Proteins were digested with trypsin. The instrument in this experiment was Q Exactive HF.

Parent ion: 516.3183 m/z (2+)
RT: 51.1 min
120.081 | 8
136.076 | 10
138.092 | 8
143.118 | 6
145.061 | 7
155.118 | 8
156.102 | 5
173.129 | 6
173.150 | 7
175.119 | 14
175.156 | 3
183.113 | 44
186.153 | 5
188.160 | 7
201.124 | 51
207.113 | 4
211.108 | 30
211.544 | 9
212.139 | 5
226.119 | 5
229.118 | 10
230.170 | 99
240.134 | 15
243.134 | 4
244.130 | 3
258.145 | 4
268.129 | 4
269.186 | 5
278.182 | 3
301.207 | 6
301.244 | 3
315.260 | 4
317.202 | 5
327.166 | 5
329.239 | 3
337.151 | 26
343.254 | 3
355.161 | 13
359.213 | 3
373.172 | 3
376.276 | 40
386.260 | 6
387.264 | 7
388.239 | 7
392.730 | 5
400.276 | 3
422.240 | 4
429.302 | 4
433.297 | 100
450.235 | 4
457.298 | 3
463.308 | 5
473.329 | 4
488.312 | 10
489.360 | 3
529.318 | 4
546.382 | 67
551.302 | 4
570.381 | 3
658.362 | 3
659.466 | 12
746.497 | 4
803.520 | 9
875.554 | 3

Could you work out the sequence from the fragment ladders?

The precursor ion at m/z 516.3183 carries charge 2+, so its neutral mass is 1030.622 Da.

y series read C-terminus first; origin at water plus a proton (19.018):
y1 376.276: +357.258 = K(+229.16)
y2 433.297: +57.021 = G
y3 546.382: +113.085 = L/I
y4 659.466: +113.084 = L/I
y5 746.497: +87.031 = S
y6 803.520: +57.023 = G
End of the y ladder to MH+: 228.11 = a gap consistent with D + L/I, or E + V, or M + P

b ions read from the N-terminal end; the starting point is a proton (1.007):
b2 229.118: +228.111 = a gap consistent with D + L/I, or E + V, or M + P
b4 373.172: +144.054 = a gap consistent with G + S

That gives [gap 228.111]GSLLGK[+229.1629]; these steps do not settle the rest. Any L could be I.

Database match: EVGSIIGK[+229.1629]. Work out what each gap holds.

The gap of 228.111 is EV, calculated 228.111.
The peptide's calculated mass is 1030.623 Da.

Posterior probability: 0.99
Interpreted peaks:
ion	m/z
y1	376.276
y2	433.297
y3	546.382
y4	659.466
y5	746.497
y6	803.520
b2	229.118
b4	373.172
b2-H2O	211.108
b3-H2O	268.129
b4-H2O	355.161
a2	201.124
a3	258.145
GS internal	145.061
VGS-H2O internal	226.119
VGS internal	244.130
cleaved tag	230.170